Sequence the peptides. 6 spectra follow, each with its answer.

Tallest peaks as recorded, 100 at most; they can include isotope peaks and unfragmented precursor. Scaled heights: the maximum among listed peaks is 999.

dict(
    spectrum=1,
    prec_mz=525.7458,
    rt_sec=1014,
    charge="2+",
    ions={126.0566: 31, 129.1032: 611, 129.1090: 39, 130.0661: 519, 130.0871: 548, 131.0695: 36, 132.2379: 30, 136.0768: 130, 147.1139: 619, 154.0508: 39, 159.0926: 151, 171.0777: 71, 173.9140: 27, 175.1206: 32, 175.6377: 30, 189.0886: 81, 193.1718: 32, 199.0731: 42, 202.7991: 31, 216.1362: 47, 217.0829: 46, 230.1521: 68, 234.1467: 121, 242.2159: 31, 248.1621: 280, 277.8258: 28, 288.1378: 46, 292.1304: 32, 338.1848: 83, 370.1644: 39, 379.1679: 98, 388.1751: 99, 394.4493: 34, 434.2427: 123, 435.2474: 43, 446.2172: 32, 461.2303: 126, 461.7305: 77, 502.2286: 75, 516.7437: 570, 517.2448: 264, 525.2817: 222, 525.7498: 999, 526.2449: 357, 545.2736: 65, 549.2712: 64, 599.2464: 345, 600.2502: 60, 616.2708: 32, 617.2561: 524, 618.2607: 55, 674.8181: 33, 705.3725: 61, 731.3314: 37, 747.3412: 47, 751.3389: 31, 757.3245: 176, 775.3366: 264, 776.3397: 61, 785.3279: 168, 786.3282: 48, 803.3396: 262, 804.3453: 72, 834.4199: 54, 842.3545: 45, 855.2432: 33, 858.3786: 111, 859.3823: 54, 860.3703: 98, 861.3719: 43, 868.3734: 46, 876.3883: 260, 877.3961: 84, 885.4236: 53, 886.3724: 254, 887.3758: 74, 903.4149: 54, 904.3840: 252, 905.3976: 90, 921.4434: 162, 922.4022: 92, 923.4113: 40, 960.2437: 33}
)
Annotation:
147.1139: y1 +K
248.1621: y2 +T
434.2427: y3 +W
549.2712: y4 +D
705.3725: y5 +R
834.4199: y6 +E
921.4434: y7 +S
461.2303: y7 2+
217.0829: b2 +ES
502.2286: b4 +ER
617.2561: b5 +D
803.3396: b6 +W
904.3840: b7 +T
129.1032: y1-H2O
130.0871: y1-NH3
230.1521: y2-H2O
199.0731: b2-H2O
599.2464: b5-H2O
785.3279: b6-H2O
886.3724: b7-H2O
189.0886: a2
775.3366: a6
876.3883: a7
516.7437: parent-H2O 2+
525.7498: parent 2+
288.1378: int WT
159.0926: immonium W
435.2474: y3 13C
461.7305: y7 2+ 13C
517.2448: parent-H2O 2+ 13C
600.2502: b5-H2O 13C
618.2607: b5 13C
776.3397: a6 13C
786.3282: b6-H2O 13C
804.3453: b6 13C
877.3961: a7 13C
887.3758: b7-H2O 13C
Assignment: ESERDWTK, probability 0.99

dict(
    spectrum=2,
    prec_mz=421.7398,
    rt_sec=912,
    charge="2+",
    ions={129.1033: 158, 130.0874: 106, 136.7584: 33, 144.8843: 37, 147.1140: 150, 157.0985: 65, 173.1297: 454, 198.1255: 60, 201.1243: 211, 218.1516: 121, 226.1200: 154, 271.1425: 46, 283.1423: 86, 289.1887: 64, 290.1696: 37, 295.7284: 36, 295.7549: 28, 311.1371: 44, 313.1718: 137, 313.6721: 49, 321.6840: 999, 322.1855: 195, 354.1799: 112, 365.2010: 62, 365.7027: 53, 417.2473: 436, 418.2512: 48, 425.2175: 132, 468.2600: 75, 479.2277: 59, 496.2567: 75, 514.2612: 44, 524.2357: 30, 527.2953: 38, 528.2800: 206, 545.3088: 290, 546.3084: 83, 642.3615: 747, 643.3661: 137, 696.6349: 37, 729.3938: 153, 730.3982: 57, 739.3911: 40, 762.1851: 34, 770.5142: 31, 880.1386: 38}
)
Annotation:
147.1140: y1 +K
218.1516: y2 +A
289.1887: y3 +A
417.2473: y5 +GA
545.3088: y6 +Q
642.3615: y7 +P
321.6840: y7 2+
729.3938: y8 +S
365.2010: y8 2+
201.1243: b2 +IS
129.1033: y1-H2O
130.0874: y1-NH3
528.2800: y6-NH3
313.1718: y7-NH3 2+
173.1297: a2
198.1255: int PQ-CO
226.1200: int PQ
271.1425: int GAAA
283.1423: int PQG
354.1799: int PQGA
425.2175: int PQGAA
496.2567: int PQGAAA
313.6721: y7-NH3 2+ 13C
322.1855: y7 2+ 13C
365.7027: y8 2+ 13C
418.2512: y5 13C
546.3084: y6 13C
643.3661: y7 13C
730.3982: y8 13C
Assignment: ISPQGAAAK, probability 0.99

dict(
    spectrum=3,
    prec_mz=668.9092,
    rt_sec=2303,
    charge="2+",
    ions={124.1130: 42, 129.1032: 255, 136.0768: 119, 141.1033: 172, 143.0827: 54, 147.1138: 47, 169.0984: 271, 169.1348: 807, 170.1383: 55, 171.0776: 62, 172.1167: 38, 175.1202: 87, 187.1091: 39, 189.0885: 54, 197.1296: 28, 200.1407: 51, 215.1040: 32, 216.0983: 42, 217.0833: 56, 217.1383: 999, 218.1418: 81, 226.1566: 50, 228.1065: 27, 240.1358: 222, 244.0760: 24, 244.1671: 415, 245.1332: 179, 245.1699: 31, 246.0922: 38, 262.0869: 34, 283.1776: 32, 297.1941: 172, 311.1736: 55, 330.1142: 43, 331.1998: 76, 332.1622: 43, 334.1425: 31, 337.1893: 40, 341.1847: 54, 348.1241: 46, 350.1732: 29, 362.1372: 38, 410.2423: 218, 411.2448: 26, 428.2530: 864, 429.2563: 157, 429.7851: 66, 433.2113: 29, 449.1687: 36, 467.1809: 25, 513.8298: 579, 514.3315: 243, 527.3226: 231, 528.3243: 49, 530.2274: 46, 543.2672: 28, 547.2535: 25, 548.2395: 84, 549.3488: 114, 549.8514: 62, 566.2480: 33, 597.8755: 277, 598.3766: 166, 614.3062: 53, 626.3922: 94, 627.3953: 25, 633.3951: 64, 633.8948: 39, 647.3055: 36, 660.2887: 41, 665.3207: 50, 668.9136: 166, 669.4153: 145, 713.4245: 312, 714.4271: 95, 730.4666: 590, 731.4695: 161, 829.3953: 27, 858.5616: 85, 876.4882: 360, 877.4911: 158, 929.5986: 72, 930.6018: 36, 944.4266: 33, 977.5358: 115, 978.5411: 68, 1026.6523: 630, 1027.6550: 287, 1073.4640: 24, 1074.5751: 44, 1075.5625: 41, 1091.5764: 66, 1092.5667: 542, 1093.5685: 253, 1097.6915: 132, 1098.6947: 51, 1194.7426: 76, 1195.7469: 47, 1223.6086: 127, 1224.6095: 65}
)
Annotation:
175.1202: y1 +R
730.4666: y6
858.5616: y7 +K
429.7851: y7 2+
929.5986: y8 +A
1026.6523: y9 +P
513.8298: y9 2+
1097.6915: y10 +A
549.3488: y10 2+
1194.7426: y11 +P
597.8755: y11 2+
633.3951: y12 2+ +A
143.0827: b2 +AA
240.1358: b3 +P
311.1736: b4 +A
283.1776: a4
668.9136: parent 2+
297.1941: int PAK
337.1893: int APAP
514.3315: y9 2+ 13C
549.8514: y10 2+ 13C
598.3766: y11 2+ 13C
633.8948: y12 2+ 13C
669.4153: parent 2+ 13C
731.4695: y6 13C
930.6018: y8 13C
1027.6550: y9 13C
1098.6947: y10 13C
1195.7469: y11 13C
Assignment: AAPAPAKPVFLVR, probability 0.99

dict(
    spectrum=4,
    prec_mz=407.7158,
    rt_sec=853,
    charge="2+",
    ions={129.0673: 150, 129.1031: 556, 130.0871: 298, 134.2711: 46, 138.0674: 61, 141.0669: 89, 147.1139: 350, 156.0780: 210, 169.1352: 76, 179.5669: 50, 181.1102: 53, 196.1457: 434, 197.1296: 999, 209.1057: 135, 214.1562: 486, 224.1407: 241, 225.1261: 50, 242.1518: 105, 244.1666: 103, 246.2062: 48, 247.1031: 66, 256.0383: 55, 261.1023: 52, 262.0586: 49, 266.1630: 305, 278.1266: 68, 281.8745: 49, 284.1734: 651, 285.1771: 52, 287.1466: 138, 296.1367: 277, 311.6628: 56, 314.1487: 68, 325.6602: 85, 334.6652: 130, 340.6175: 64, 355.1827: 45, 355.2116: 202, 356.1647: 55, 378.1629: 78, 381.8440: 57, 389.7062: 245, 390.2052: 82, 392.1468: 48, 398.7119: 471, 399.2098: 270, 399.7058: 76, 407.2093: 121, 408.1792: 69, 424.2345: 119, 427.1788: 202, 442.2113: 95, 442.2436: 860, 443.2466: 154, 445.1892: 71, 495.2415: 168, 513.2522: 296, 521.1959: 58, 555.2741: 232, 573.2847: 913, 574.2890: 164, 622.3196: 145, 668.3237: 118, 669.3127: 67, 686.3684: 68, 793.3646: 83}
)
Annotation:
147.1139: y1 +K
284.1734: y2 +H
355.2116: y3 +A
442.2436: y4 +S
573.2847: y5 +M
287.1466: y5 2+
686.3684: y6 +L
242.1518: b2 +QL
668.3237: b6
334.6652: b6 2+
129.1031: y1-H2O
130.0871: y1-NH3
266.1630: y2-H2O
424.2345: y4-H2O
555.2741: y5-H2O
224.1407: b2-H2O
225.1261: b2-NH3
355.1827: b3-H2O
356.1647: b3-NH3
442.2113: b4-H2O
513.2522: b5-H2O
325.6602: b6-H2O 2+
214.1562: a2
398.7119: parent-H2O 2+
181.1102: int AH-CO
209.1057: int AH
278.1266: int SAH-H2O
296.1367: int SAH
427.1788: int MSAH
285.1771: y2 13C
399.2098: parent-H2O 2+ 13C
443.2466: y4 13C
574.2890: y5 13C
Assignment: QLMSAHK, probability 0.99

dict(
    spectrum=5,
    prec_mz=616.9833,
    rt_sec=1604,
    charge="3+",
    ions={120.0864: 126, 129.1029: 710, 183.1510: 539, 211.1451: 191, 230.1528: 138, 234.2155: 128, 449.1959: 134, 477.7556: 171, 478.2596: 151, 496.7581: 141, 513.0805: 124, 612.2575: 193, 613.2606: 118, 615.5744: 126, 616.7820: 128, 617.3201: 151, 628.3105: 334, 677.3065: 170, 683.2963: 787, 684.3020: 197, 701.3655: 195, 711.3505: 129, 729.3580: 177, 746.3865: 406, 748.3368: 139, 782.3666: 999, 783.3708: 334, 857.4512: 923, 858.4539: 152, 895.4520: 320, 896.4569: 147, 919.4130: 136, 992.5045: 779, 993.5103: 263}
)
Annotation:
449.1959: y3 +NC[Carbamidomethyl]R
612.2575: y4 +Y
683.2963: y5 +A
782.3666: y6 +V
895.4520: y7 +I
992.5045: y8 +P
496.7581: y8 2+
628.3105: b6
729.3580: b7 +T
857.4512: b8 +K
477.7556: b9 2+ +P
711.3505: b7-H2O
701.3655: a7
183.1510: int PI-CO
211.1451: int PI
230.1528: int TK
478.2596: b9 2+ 13C
613.2606: y4 13C
684.3020: y5 13C
783.3708: y6 13C
858.4539: b8 13C
896.4569: y7 13C
993.5103: y8 13C
Assignment: LGRDGETKPIVAYNC[Carbamidomethyl]R, probability 0.99

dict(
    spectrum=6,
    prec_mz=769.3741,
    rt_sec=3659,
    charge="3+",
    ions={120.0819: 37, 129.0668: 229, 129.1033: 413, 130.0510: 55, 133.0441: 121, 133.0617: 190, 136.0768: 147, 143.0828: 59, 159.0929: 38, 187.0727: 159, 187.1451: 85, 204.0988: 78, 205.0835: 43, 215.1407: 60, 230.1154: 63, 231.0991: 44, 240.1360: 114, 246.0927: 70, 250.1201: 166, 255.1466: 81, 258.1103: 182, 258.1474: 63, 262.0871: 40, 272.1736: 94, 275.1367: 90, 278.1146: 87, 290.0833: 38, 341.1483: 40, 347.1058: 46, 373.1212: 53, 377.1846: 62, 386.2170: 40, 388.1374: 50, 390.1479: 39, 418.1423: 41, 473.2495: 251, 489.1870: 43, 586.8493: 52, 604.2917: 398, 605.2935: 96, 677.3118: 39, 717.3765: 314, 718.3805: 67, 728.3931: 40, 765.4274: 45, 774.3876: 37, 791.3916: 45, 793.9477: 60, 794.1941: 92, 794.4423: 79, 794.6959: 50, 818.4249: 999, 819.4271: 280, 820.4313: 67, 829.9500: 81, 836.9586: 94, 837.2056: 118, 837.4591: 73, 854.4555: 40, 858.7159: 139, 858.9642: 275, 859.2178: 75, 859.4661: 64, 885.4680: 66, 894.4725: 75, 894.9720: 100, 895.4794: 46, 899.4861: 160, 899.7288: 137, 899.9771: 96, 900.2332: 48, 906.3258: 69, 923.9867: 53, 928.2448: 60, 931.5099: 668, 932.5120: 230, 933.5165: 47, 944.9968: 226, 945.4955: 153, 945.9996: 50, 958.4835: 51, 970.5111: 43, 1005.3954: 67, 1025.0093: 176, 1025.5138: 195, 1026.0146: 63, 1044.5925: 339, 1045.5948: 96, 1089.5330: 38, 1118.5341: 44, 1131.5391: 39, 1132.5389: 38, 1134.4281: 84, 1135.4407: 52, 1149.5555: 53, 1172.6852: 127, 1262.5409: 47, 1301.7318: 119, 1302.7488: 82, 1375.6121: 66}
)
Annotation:
272.1736: y2 +PR
386.2170: y3 +N
473.2495: y4 +S
604.2917: y5 +M
717.3765: y6 +I
818.4249: y7 +T
931.5099: y8 +I
1044.5925: y9 +I
1172.6852: y10 +K
586.8493: y10 2+
1301.7318: y11 +E
765.4274: y13 2+ +EV
829.9500: y14 2+ +E
894.4725: y15 2+ +E
944.9968: y16 2+ +T
1025.0093: y17 2+ +C[Carbamidomethyl]
1089.5330: y18 2+ +E
129.0668: b2 +AG
258.1103: b3 +E
418.1423: b4 +C[Carbamidomethyl]
906.3258: b8
1005.3954: b9 +V
1134.4281: b10 +E
1262.5409: b11 +K
1375.6121: b12 +I
255.1466: y2-NH3
885.4680: y15-H2O 2+
230.1154: a3
390.1479: a4
187.0727: int GE
187.1451: int IT-CO
215.1407: int IT
231.0991: int TE
240.1360: int EK-H2O
258.1474: int EK
262.0871: int C[Carbamidomethyl]T
290.0833: int EC[Carbamidomethyl]
347.1058: int GEC[Carbamidomethyl]
388.1374: int EEE
489.1870: int TEEE
133.0441: immonium C(cam)
605.2935: y5 13C
718.3805: y6 13C
819.4271: y7 13C
820.4313: y7 13C2
894.9720: y15 2+ 13C
895.4794: y15 2+ 13C2
932.5120: y8 13C
933.5165: y8 13C2
945.4955: y16 2+ 13C
945.9996: y16 2+ 13C2
1025.5138: y17 2+ 13C
1026.0146: y17 2+ 13C2
1045.5948: y9 13C
1135.4407: b10 13C
Assignment: AGEC[Carbamidomethyl]TEEEVEKIITIMSNPR, probability 0.99

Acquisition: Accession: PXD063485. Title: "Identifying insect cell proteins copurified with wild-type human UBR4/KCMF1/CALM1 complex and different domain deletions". Sample from Trichoplusia ni. Recorded for this sample: strain: High Five cells; material: purified recombinant human UBR4/KCMF1/CALM1 complex with copurified insect proteins; extract: HisTrap affinity and size-exclusion purification. Proteins were digested with trypsin. Measured on Orbitrap Exploris 480 (HCD).